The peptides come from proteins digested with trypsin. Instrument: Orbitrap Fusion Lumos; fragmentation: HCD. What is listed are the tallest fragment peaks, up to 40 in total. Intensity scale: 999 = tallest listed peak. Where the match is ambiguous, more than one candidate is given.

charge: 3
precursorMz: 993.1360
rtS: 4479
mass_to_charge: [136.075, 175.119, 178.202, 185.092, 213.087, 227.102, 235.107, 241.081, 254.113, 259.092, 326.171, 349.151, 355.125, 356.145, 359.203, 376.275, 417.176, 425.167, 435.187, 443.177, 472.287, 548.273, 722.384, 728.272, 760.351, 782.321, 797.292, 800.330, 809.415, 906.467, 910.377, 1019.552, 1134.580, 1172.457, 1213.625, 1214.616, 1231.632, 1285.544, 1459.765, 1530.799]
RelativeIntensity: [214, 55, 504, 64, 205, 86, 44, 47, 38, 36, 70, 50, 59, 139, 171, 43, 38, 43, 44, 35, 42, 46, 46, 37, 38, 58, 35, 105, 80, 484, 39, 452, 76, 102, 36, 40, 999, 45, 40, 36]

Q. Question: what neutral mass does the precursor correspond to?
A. 2976.386 Da [(m/z − 1.00728) × 3].

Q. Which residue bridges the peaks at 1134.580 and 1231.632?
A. Peak-to-peak difference 97.052; matches proline (P), residue mass 97.053.

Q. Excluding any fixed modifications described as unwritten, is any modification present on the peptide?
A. No.

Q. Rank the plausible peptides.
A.
  EENPEESIEDIYANIPDLPSSYIPSR, 99%

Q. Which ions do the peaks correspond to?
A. 136.075 (Imm-Y) | 175.119 (y(1)) | 185.092 (int(PS)) | 213.087 (int(PD)) | 227.102 (int(PE)) | 235.107 (int(YA)) | 241.081 (b(2)-H2O) | 259.092 (b(2)) | 326.171 (int(IPD)) | 349.151 (int(YAN)) | 355.125 (b(3)-H2O) | 356.145 (int(PEE)) | 359.203 (y(3)) | 435.187 (int(PSSY)) | 443.177 (int(PEES)) | 472.287 (y(4)) | 548.273 (int(PSSYI)) | 722.384 (y(6)) | 728.272 (b(6)) | 797.292 (b(7)-H2O) | 809.415 (y(7)) | 906.467 (y(8)) | 910.377 (b(8)-H2O) | 1019.552 (y(9)) | 1134.580 (y(10)) | 1172.457 (b(10)) | 1213.625 (y(11)-H2O) | 1231.632 (y(11)) | 1285.544 (b(11))

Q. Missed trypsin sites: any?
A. No missed sites.

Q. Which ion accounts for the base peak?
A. m/z 1231.632 corresponds to y(11), i.e. the last 11 residues (PDLPSSYIPSR), charge 1+.

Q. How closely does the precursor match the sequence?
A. The computed m/z is 993.1365; the error is therefore -0.5 ppm.